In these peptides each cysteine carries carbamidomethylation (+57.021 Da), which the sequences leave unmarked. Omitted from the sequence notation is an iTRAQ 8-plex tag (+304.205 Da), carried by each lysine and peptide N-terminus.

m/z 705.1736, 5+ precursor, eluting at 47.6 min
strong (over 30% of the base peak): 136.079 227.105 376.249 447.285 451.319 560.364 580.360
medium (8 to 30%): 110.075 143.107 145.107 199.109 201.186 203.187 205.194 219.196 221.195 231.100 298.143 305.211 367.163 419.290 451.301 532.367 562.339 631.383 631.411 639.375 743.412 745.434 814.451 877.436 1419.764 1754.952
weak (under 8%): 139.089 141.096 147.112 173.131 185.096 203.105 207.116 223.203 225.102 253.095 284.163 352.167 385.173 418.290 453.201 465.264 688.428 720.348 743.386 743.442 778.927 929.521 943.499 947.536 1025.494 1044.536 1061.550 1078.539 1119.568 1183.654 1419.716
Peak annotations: y1 +K (451.319), y2 +E (580.360), y3 +Y (743.412), y4 +A (814.451), y5 +E (943.499), y6 +T (1044.536), b1 +A (376.249), b2 +A (447.285), b3 +L (560.364), b4 +A (631.411), b5 +G (688.428), b6 +G (745.434), b8 +TT (947.536), b12 (1419.764), b13²⁺ +H (778.927), b15 +VV (1754.952), y2-H2O (562.339), b8-H2O (929.521), a2 (419.290), a3 (532.367), PEAS internal (385.173), cleaved tag (305.211)
Peptide: AALAGGTTMIIDHVVPEPEASLTEAYEK
Match probability: 99%
Molecular formula: C142[13C]14H253N37[15N]2O50S
Calculated mass: 3520.8585 Da
Precursor mass error: -7.6 ppm
Backbone bonds with an ion: 16 of 27
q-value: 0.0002
Measured neutral mass: 3520.832 Da

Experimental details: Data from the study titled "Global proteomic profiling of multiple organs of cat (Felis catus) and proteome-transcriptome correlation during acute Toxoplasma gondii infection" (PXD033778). The sample was sourced from Felis catus. Tissue lysed in urea/thiourea, trypsin digestion, 8-plex iTRAQ labelling, SCX into 20 fractions, nanoLC on C18, TripleTOF 5600 data-dependent acquisition. Proteolysis: trypsin. The peptides were measured on TripleTOF 5600.